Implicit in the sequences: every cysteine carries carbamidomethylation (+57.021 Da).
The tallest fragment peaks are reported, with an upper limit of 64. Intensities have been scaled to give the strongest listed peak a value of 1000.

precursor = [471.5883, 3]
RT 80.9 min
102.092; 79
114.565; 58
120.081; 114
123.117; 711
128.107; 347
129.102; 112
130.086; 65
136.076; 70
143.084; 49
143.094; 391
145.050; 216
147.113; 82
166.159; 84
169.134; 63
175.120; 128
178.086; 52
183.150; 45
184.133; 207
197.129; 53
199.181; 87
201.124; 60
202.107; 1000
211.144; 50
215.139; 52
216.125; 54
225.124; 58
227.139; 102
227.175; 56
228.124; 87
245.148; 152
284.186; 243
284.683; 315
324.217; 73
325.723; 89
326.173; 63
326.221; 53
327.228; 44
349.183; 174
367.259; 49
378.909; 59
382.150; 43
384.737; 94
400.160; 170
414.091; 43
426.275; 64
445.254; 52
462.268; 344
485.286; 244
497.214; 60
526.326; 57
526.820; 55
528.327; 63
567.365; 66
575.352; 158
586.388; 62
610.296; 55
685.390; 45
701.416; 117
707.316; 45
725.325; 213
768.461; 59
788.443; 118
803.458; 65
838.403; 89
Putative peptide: [Acetyl]-HGYPIDLLLSSR - 0.75; or anything else - 0.25
Fragment matches: 136.076 [imm Y], 175.120 [y1], 349.183 [y3], 382.150 [b3-H2O], 400.160 [b3], 462.268 [y4], 497.214 [b4], 575.352 [y5], 610.296 [b5], 707.316 [b6-H2O], 725.325 [b6], 803.458 [y7], 838.403 [b7]

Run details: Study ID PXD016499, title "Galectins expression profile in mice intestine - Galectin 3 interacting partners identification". The sample was sourced from Mus musculus. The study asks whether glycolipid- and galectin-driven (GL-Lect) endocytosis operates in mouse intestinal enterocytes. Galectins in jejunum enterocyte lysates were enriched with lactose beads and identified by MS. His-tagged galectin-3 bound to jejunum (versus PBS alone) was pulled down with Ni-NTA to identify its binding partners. Sample details: strain: C57BL/6; material: jejunum enterocytes. The protein sample was treated with trypsin for digestion. Fragmentation was carried out by HCD.